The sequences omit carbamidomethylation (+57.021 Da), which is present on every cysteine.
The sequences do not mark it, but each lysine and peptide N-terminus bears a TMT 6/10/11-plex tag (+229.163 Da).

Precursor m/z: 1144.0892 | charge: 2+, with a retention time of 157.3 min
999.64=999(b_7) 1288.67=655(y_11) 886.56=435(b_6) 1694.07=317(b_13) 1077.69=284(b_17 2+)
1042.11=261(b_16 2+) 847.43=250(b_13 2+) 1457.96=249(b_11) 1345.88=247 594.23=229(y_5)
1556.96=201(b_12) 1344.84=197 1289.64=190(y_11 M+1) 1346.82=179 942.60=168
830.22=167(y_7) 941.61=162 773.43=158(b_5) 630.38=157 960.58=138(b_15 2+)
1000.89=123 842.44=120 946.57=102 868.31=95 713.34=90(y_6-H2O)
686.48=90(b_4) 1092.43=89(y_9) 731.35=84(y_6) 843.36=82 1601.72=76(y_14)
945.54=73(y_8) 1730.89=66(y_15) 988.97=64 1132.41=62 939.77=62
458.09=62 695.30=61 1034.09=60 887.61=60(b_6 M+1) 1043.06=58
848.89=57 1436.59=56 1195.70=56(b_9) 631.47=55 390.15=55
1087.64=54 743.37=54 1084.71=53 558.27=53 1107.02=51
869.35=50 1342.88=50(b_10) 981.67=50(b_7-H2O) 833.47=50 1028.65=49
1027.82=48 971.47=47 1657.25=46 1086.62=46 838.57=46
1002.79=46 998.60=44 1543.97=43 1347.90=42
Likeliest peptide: EVVESLIPVFDVHPEYAD
Match confidence: very high, 99%
PTMs: only the fixed ones; Elemental formula: C103[13C]4H160N21[15N]O33; Precursor error: +0.7 ppm; Explained intensity: 63%; Bonds covered: 13 of 17; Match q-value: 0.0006; Observed mass: 2286.164 Da; Termini: one end was not made by the enzyme

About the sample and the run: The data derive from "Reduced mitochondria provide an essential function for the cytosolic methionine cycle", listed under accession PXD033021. Organism of origin: Paratrimastix pyriformis. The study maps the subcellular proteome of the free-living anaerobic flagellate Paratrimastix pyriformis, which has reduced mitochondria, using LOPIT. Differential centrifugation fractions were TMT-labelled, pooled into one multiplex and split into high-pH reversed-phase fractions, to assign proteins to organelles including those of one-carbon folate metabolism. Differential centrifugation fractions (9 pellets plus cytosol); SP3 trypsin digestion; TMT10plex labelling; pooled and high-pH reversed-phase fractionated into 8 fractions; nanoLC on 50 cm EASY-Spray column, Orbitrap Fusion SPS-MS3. Conditions of this sample: material: cells; tmt channels: differential centrifugation subcellular fractions (LOPIT). Peptides were generated by digestion with trypsin. Note that the data were acquired on Orbitrap Fusion with CID fragmentation. The fragment scans are low resolution (about ±0.5 m/z).